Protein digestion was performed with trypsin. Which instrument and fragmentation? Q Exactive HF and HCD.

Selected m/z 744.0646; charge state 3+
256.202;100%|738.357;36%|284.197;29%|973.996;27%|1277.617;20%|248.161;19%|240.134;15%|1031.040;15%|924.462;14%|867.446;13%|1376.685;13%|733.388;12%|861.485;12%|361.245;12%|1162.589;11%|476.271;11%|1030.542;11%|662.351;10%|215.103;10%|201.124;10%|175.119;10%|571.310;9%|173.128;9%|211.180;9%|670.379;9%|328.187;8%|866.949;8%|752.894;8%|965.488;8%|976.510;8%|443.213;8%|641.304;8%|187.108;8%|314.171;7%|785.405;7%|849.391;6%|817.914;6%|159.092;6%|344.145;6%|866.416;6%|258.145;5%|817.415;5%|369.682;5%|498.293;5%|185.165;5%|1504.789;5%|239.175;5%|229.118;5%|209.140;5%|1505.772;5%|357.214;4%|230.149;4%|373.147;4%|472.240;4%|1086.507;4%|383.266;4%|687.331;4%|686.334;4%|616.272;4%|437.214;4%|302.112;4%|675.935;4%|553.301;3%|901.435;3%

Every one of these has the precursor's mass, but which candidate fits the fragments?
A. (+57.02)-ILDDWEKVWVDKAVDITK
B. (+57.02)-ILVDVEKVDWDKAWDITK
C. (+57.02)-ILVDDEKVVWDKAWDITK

(B)
Matches among the b and y ions: 6 for A, 20 for B and 15 for C.

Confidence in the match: fairly high, 85%
Peak labels:
- 159.092: imm. W
- 187.108: int VD-28
- 201.124: int VE-28
- 215.103: int VD
- 229.118: int VE
- 230.149: y2-18
- 240.134: int EK-18
- 248.161: y2
- 256.202: a2
- 258.145: int EK
- 284.197: b2
- 302.112: int DW
- 314.171: int VDV
- 328.187: int LVD
- 344.145: int DVE
- 357.214: int VEK
- 361.245: y3
- 383.266: b3
- 443.213: int VDVE
- 472.240: int DVEK
- 476.271: y4
- 498.293: b4
- 662.351: y5
- 733.388: y6
- 752.894: y12(2+)
- 817.415: y13(2+)
- 817.914: y13(2+) isotope
- 861.485: y7
- 866.949: y14(2+)
- 867.446: y14(2+) isotope
- 924.462: y15(2+)
- 965.488: y16-17(2+)
- 973.996: y16(2+)
- 976.510: y8
- 1030.542: y17(2+)
- 1031.040: y17(2+) isotope
- 1162.589: y9
- 1277.617: y10
- 1376.685: y11
- 1504.789: y12